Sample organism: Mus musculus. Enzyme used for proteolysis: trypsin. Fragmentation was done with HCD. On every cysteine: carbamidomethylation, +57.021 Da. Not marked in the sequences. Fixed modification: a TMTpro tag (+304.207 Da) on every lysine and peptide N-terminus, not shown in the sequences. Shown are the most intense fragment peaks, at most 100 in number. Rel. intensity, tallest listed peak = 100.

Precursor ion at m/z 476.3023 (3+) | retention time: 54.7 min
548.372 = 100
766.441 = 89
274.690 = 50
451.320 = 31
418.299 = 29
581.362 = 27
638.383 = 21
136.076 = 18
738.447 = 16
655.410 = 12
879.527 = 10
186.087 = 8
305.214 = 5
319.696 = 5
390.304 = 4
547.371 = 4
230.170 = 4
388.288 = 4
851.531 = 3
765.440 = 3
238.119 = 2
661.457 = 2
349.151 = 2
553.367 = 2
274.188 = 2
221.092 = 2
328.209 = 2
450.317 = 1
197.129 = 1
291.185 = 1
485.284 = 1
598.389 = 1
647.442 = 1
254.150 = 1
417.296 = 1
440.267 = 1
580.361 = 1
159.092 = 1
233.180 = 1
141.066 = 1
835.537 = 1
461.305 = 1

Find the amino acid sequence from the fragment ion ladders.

The precursor ion (m/z 476.3023, charge 3+) has a neutral mass of 1425.885 Da.

y ions in order from the C-terminus, measured from water plus a proton (19.018):
y1 451.320: +432.302 = K(+304.21)
y2 548.372: +97.052 = P
y3 661.457: +113.085 = L/I
Final y -> MH+: 765.44 = a gap, not read here

With a proton (1.007) as the starting point, the b ladder from the N-terminus reads:
b1 418.299: +417.292 = L/I with the terminal +304.21
b2 581.362: +163.063 = Y
b3 638.383: +57.021 = G
b4 766.441: +128.058 = Q
b5 879.527: +113.086 = L/I
From the final b ion to the full peptide (MH+, water subtracted): 529.35 = tentatively K(+304.21) + P, order unknown

Sequence matched: LYGQLPK (theoretical mass 1425.884 Da). Telling L from I takes more than these masses.

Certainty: confident
Ions assigned:
136.08,imm Y
186.09,GQ internal
221.09,YG internal
274.69,y2++
305.21,whole tag
349.15,YGQ internal
390.30,a1+
418.30,b1+
451.32,y1+
548.37,y2+
553.37,a2+
581.36,b2+
638.38,b3+
661.46,y3+
738.45,a4+
766.44,b4+
851.53,a5+
879.53,b5+